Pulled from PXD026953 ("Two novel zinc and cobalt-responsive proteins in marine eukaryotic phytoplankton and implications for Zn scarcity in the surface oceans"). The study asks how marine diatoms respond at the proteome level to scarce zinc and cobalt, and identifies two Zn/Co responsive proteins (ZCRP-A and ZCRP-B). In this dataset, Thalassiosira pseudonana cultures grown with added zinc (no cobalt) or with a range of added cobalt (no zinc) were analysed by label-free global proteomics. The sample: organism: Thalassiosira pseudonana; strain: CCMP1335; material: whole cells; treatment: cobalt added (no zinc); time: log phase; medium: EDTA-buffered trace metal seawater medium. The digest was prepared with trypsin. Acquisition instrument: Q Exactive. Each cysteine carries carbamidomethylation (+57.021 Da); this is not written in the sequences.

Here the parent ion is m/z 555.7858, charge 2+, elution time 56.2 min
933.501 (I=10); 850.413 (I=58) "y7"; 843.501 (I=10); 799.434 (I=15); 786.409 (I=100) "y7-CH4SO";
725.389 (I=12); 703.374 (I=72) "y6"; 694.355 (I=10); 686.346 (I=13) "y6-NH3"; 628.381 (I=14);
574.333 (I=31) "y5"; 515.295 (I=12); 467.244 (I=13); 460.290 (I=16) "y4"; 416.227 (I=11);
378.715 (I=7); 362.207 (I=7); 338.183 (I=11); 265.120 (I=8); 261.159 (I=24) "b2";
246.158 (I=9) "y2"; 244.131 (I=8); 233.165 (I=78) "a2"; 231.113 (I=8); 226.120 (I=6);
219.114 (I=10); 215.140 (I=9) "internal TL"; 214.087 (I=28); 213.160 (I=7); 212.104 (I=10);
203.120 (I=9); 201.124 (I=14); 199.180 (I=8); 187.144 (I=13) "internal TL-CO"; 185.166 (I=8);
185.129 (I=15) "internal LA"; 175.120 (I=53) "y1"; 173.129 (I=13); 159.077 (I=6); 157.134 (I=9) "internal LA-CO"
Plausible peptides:
1. LFM(ox)ENTLAR	99%
Modified residues: oxidation on M3; Elemental formula: C48H79N13O15S; Error: +2.8 ppm; From protein: ferredoxin--NADP(+) reductase (THAPSDRAFT_34592, B8C4K5); Residues: 162-170; Neutral mass: 1109.557 Da